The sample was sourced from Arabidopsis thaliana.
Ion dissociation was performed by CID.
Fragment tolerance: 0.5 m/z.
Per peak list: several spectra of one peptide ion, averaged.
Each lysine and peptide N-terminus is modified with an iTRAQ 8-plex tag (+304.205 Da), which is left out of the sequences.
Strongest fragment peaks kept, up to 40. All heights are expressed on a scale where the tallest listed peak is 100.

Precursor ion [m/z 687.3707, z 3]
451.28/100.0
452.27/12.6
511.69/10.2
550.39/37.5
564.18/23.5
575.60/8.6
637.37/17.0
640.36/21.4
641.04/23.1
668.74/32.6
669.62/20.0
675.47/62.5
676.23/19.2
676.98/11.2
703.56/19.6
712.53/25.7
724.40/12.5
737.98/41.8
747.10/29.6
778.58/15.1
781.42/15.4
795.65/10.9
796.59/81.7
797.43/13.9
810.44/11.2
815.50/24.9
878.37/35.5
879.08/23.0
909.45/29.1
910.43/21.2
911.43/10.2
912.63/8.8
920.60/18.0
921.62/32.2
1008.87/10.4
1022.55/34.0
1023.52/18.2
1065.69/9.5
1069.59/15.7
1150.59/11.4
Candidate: MGDGLMIQEGSSVK, probability 0.99
Monoisotopic mass: 2059.0903 Da | Backbone bonds with an ion: 8 of 13 | Species: Arabidopsis thaliana | Residues the ladder does not order: M1-M6
Labelled peaks: y1+ 451.28; y2+ 550.39; y3+ 637.37; y4+ 724.40; y5+ 781.42; b6+ 909.45; b7+ 1022.55; b7++ 511.69; b8+ 1150.59; b9++ 640.36; b10++ 668.74; b11++ 712.53; b11-H2O++ 703.56; b13-H2O++ 796.59; y1+ iso1 452.27; b7+ iso1 1023.52